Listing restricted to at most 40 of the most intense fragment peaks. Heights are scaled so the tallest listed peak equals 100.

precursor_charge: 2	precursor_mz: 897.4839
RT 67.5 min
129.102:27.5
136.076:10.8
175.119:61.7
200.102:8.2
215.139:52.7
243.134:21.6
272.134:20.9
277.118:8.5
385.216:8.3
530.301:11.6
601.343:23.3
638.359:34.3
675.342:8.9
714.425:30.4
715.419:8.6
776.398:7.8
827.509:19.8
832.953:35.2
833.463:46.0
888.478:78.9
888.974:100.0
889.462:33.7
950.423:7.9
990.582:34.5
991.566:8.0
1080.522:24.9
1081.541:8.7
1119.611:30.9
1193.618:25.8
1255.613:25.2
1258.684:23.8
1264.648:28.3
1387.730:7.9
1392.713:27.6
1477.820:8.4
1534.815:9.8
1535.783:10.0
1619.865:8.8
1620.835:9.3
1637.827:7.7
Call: EIFEREYLLAQINR, probability 99%
PTMs: none
Matched intensity: 79%
Backbone bonds with an ion: 11 of 13
Observed mass: 1792.953 Da
Residues the ladder does not order: F3-E4, I12-N13
Fragment ions: 136.076 is imm. Y, 175.119 is y_1, 200.102 is internal AQ, 215.139 is a_2, 243.134 is b_2, 272.134 is y_2-17, 277.118 is internal FE, 385.216 is y_3-17, 530.301 is y_4, 601.343 is y_5, 638.359 is y_10^2+, 675.342 is b_5, 714.425 is y_6, 827.509 is y_7, 832.953 is y_13^2+, 888.478 is prec-18^2+, 888.974 is prec-17^2+, 950.423 is b_7-17, 990.582 is y_8, 1080.522 is b_8, 1119.611 is y_9, 1193.618 is b_9, 1258.684 is y_10-17, 1264.648 is b_10, 1387.730 is y_11-17, 1392.713 is b_11, 1534.815 is y_12-17, 1619.865 is b_13

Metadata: Source species: Hyphomicrobium sp. MC8b. Recorded for this sample: strain: MC8b; material: cells; medium: mineral minimal medium; time: exponential phase; genome: PRJEB40967. Protease used: trypsin. Instrument | Q Exactive HF.